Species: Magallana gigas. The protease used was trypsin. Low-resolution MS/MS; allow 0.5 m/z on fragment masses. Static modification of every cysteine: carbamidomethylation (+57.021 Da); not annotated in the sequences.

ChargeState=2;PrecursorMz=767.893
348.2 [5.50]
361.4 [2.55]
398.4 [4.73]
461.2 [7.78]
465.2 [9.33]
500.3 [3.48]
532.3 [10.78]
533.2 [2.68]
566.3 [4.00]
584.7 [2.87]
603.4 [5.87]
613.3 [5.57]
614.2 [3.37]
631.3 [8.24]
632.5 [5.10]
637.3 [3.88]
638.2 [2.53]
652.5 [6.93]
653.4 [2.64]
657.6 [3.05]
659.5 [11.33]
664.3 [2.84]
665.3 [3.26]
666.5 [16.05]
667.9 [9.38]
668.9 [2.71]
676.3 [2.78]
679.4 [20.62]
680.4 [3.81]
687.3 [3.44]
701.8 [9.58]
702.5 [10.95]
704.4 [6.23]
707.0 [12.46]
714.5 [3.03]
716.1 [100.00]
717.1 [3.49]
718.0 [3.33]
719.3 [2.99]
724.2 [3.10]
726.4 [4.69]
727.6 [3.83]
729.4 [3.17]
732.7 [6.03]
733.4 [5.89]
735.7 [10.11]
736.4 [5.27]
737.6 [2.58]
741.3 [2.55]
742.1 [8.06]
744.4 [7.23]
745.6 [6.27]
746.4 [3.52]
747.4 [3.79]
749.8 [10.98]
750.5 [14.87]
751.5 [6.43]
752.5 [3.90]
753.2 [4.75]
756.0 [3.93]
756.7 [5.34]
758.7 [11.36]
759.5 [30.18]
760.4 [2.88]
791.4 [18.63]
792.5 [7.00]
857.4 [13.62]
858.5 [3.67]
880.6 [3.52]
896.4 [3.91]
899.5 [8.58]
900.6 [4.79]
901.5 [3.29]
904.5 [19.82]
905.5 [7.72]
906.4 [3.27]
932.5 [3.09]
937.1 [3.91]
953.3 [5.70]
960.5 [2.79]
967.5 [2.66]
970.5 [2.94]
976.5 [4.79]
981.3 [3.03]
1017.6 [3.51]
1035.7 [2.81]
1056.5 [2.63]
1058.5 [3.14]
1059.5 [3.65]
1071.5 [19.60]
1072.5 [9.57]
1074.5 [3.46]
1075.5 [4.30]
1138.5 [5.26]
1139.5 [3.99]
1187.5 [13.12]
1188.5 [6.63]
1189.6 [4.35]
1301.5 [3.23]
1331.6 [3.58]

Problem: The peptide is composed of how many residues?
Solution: Length: 14 residues.

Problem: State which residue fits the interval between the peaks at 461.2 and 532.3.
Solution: The match is alanine (A): gap 71.1, residue mass 71.0.

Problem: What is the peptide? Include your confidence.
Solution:
1. EMEQIISTAAINSK - 99%

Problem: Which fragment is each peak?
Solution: y3 at 348.2 | y4 at 461.2 | y5 at 532.3 | y5 iso1 at 533.2 | y6 at 603.4 | b5-H2O at 613.3 | b5 at 631.3 | y7 at 704.4 | b6-H2O at 726.4 | b6 at 744.4 | parent-H2O++ at 758.7 | y8 at 791.4 | y8 iso1 at 792.5 | y9 at 904.5 | y9 iso1 at 905.5 | b8 at 932.5 | y10 at 1017.6 | b10-H2O at 1056.5 | b10 at 1074.5 | b11 at 1187.5 | b11 iso1 at 1188.5 | b12 at 1301.5

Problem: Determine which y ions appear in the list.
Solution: y3, y4, y5, y6, y7, y8, y9 and y10.